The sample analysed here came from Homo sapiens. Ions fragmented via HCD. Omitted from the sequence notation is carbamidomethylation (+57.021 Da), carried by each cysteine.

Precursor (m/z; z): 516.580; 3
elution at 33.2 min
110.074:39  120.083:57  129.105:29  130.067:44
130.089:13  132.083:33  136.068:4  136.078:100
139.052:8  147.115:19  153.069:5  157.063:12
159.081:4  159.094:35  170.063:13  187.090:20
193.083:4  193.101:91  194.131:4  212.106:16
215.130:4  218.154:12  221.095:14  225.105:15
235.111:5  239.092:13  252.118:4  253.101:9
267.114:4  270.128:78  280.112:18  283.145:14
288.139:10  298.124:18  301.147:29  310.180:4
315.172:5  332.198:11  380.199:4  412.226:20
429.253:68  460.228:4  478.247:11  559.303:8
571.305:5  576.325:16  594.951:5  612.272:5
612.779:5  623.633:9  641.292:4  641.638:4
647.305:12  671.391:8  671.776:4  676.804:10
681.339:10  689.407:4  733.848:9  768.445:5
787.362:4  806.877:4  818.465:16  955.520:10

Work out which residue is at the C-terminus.
Lysine (K).

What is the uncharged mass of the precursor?
Taking the proton mass 1.00728 off the m/z and then multiplying by 3 gives 1546.718 Da.

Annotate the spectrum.
429.253,y4
120.083,immonium F
110.074,immonium H
159.094,immonium W
129.105,y1-H2O
412.226,y4-NH3
147.115,y1
576.325,y5
283.145,PNA internal
130.089,y1-NH3
218.154,y2
332.198,y3
955.520,y8
571.305,y9^2+
315.172,y3-NH3
689.407,y6
380.199,HEL internal
215.130,y4^2+

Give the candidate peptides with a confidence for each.
GPDHWHELFPNAK (90%)

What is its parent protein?
Carbonic anhydrase 3 (CA3, P07451), residues 12 to 24.